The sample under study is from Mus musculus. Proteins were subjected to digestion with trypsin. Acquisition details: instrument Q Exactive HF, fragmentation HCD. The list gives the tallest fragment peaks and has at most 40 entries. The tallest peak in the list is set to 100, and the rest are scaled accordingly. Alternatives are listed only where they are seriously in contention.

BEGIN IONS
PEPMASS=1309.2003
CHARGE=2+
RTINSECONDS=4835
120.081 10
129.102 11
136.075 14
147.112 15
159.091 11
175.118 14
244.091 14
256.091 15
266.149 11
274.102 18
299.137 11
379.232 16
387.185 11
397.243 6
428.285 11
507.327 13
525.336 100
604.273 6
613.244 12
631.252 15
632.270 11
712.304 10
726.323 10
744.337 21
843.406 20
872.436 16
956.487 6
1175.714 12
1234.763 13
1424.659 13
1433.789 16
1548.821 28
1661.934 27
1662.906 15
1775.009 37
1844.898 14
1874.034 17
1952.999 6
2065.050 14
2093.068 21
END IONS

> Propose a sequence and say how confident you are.
GSEIEDLVLLDEEARPVNLPPALK
Reliability: 0.99
Other contenders: none in contention

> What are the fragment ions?
y5	525.336
y16	1775.009
y14	1548.821
y15	1661.934
b7	744.337
b19	2093.068
b8	843.406
b3	274.102
int(LPPA)	379.232
y13	1433.789
b3-H2O	256.091
y1	147.112
b6	631.252
b13-H2O	1424.659
y11	1175.714
b6-H2O	613.244
y1-H2O	129.102
b4	387.185
y4	428.285
int(PPA)	266.149
b7-H2O	726.323
b9	956.487

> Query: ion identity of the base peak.
The identity of the m/z 525.336 peak is y5: the last 5 residues (PPALK), charge 1+.

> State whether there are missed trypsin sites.
None were missed.

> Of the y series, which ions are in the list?
y1, y4, y5, y11, y13, y14, y15 and y16.

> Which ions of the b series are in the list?
b3, b4, b6, b7, b8, b9 and b19.